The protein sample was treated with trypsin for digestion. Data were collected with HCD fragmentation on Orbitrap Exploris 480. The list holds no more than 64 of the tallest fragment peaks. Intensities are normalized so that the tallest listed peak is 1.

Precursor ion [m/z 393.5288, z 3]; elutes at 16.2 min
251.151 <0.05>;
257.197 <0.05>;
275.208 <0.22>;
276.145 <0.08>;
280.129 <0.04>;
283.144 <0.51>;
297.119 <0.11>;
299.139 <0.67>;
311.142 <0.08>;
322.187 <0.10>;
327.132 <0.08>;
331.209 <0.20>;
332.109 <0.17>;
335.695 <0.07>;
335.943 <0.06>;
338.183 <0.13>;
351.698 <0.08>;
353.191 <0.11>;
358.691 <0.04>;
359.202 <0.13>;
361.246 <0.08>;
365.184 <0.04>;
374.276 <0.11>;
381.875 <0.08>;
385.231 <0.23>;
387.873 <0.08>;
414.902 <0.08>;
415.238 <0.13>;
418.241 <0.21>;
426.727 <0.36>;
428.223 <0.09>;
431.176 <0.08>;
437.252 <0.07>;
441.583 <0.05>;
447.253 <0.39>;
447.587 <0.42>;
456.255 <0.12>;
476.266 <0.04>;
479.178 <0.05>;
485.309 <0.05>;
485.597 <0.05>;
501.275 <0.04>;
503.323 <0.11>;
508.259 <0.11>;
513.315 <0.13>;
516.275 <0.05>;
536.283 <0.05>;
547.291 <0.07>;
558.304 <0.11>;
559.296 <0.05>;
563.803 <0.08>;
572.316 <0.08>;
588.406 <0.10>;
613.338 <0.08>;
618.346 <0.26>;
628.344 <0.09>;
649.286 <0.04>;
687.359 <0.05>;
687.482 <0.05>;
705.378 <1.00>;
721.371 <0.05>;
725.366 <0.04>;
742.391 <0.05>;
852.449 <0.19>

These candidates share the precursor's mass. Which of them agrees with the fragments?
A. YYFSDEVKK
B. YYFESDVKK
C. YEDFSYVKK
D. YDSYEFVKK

A = YYFSDEVKK.

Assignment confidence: 99%
Annotated peaks:
- 257.197: y_2-H2O
- 275.208: y_2
- 299.139: a_2
- 327.132: b_2
- 332.109: int. SDE
- 353.191: y_6^2
- 374.276: y_3
- 426.727: y_7^2
- 431.176: int. SDEV
- 479.178: int. FSDE
- 485.309: y_4-H2O
- 503.323: y_4
- 508.259: y_8^2
- 618.346: y_5
- 705.378: y_6
- 852.449: y_7